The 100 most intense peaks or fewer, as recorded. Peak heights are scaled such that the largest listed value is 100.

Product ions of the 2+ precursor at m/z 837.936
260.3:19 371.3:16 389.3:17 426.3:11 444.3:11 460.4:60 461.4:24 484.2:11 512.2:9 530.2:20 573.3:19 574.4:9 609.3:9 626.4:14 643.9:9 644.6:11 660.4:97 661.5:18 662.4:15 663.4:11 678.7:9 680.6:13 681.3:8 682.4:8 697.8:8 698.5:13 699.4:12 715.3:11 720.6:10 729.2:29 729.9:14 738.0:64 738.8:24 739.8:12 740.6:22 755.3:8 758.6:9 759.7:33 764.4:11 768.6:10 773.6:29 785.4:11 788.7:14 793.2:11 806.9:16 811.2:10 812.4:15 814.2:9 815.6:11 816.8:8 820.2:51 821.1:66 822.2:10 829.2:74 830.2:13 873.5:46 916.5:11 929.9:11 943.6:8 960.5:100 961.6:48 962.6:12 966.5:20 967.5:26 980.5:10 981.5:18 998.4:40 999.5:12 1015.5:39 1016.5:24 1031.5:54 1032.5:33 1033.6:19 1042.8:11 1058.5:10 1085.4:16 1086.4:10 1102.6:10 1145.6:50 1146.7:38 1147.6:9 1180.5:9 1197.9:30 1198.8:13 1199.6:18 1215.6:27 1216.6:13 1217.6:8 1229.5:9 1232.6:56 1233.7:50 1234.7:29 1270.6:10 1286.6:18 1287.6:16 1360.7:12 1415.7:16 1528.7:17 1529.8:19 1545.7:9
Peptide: VTNQSNASNVSIAEIK
Certainty: 0.99
Competing matches: none
Modifications: none; Formula: C69H119N21O27; Bond coverage: 14 of 15; Order not fixed by the main ion series: V1-T2
Marked peaks:
- 960.5: y9
- 660.4: y6
- 829.2: precursor-H2O 2+
- 738.0: y14 2+
- 460.4: y4
- 1232.6: y12
- 1031.5: y10
- 1145.6: y11
- 1233.7: y12 iso1
- 961.6: y9 iso1
- 873.5: y8
- 998.4: b10-NH3
- 1015.5: b10
- 1146.7: y11 iso1
- 1032.5: y10 iso1
- 1215.6: b12
- 461.4: y4 iso1
- 1016.5: b10 iso1
- 530.2: b5
- 1529.8: b15 iso1
- 260.3: y2
- 573.3: y5
- 661.5: y6 iso1
- 1286.6: b13
- 389.3: y3
- 1528.7: b15
- 1085.4: b11-NH3
- 1287.6: b13 iso1
- 1415.7: b14
- 1216.6: b12 iso1
- 999.5: b10-NH3 iso1
- 1360.7: y13
- 715.3: b7
- 916.5: b9
- 1102.6: b11
- 1086.4: b11-NH3 iso1
- 512.2: b5-H2O
- 574.4: y5 iso1

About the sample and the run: Species listed for the study: Bathymodiolus thermophilus and Bathymodiolus azoricus. Conditions of this sample: material: gill tissue. enzyme=trypsin. Fragment m/z values are accurate only to about 0.5.